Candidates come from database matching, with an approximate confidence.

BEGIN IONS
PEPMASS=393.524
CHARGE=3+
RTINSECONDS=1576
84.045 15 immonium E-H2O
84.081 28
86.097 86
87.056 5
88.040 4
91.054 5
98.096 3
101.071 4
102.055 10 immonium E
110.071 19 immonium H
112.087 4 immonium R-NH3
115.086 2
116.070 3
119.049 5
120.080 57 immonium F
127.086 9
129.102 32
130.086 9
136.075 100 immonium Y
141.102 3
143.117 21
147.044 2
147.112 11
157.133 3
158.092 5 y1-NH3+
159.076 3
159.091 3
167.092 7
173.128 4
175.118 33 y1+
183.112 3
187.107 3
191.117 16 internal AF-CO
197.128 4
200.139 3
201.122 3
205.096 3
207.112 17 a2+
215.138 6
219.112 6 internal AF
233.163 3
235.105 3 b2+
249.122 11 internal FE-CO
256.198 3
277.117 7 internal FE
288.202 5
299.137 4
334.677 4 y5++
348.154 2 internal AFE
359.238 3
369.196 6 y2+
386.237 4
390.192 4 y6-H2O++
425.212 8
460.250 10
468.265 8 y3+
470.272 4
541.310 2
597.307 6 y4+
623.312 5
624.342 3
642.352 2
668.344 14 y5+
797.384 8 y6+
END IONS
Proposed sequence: YAFEAEVH(cam)R (confidence 0.90)
Modified residues: carbamidomethylation on H8
Theoretical neutral mass: 1177.5516 Da
Explained intensity: 52%
Cleavages seen: 7 of 8
Protein: Heat shock protein 90 (PTTT1_LOCUS36965, A0A8J9SS28)
Protein's organism: Phaeodactylum tricornutum
Measured neutral mass: 1177.550 Da
Order taken from the database: Y1-A2

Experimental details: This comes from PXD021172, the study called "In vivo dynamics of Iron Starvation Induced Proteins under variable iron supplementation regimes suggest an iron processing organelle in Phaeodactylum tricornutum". The sample under study is from Phaeodactylum tricornutum. Sample conditions: material: cells. The peptides result from digestion with trypsin. Spectrometer: Q Exactive Plus.